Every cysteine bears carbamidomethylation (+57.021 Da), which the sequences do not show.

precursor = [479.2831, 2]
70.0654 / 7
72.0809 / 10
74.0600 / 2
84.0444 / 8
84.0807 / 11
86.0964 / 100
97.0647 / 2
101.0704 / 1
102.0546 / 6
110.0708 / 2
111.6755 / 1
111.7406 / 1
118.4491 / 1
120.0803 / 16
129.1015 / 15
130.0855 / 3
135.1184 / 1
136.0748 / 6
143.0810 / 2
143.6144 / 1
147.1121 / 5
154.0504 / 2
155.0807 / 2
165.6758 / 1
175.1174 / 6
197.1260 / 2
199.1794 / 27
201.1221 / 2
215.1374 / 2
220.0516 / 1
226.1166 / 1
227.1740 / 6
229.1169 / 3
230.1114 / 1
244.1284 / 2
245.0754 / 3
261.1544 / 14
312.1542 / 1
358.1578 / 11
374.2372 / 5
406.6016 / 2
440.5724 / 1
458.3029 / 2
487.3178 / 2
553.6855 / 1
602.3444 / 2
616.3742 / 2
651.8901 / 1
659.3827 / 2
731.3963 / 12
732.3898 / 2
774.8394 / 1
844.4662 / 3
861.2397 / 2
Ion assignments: [(84.04, "E-H2O immonium"), (84.08, "K-NH3 immonium"), (86.10, "L/I immonium"), (102.05, "E immonium"), (129.10, "y1-H2O"), (130.09, "y1-NH3"), (147.11, "y1"), (199.18, "a2"), (201.12, "internal-DL-CO"), (227.17, "b2"), (229.12, "internal-DL"), (244.13, "y2-NH3"), (245.08, "internal-ED"), (261.15, "y2"), (358.16, "internal-LED"), (374.24, "y3"), (487.32, "y4"), (602.34, "y5"), (731.40, "y6"), (844.47, "y7")]
Matches:
1. LLEDLLNK, 0.98
Modified residues: none
Error: -2.7 ppm
Backbone bonds with an ion: 7 of 7
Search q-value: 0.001
Order taken from the database: none

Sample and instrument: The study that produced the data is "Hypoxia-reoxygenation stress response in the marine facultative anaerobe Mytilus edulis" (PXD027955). The sample under study is from Mytilus edulis. Digestion was done with trypsin. The spectra were recorded on Q Exactive.